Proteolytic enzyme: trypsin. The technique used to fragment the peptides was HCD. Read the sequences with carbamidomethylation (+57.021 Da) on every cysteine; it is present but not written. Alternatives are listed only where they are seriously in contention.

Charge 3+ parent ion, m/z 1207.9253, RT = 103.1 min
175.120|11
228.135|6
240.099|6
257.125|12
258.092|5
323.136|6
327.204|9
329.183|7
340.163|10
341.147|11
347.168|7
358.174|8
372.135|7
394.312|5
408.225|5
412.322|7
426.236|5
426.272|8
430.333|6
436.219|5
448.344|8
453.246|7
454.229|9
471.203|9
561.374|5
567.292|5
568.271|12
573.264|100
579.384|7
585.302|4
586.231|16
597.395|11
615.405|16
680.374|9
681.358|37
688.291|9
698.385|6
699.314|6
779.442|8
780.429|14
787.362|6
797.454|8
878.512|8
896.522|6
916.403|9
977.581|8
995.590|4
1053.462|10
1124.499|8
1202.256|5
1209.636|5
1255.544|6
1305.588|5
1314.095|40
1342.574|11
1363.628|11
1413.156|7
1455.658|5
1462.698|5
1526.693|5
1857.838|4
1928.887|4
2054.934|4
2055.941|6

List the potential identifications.
QQTINLVVVPCNVDIATTEALSMAHEVDPEGDR [0.99]

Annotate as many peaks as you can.
175.120 y1
347.168 y3
573.264 y5
688.291 y6
787.362 y7
916.403 y8
1053.462 y9
1124.499 y10
1255.544 y11
1342.574 y12
1455.658 y13
1526.693 y14
1857.838 y17
1928.887 y18
1314.095 y24 2+
1363.628 y25 2+
1413.156 y26 2+
1462.698 y27 2+
257.125 b2
358.174 b3
585.302 b5
698.385 b6
797.454 b7
896.522 b8
995.590 b9
1305.588 y24-NH3 2+
240.099 b2-NH3
340.163 b3-H2O
341.147 b3-NH3
453.246 b4-H2O
454.229 b4-NH3
567.292 b5-H2O
568.271 b5-NH3
680.374 b6-H2O
681.358 b6-NH3
779.442 b7-H2O
780.429 b7-NH3
878.512 b8-H2O
977.581 b9-H2O
1202.256 p-NH3 3+
228.135 int. IN
258.092 int. PC
327.204 int. NLV
329.183 int. TIN
372.135 int. PCN
426.272 int. NLVV
471.203 int. VPCN
586.231 int. PCNVD
699.314 int. PCNVDI

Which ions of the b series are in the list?
b2, b3, b5, b6, b7, b8 and b9.

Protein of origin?
Interferon-induced GTP-binding protein Mx2 (MX2, P20592), residues 256 to 288.

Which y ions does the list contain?
y1, y3, y5, y6, y7, y8, y9, y10, y11, y12, y13, y14, y17, y18, y24, y25, y26 and y27.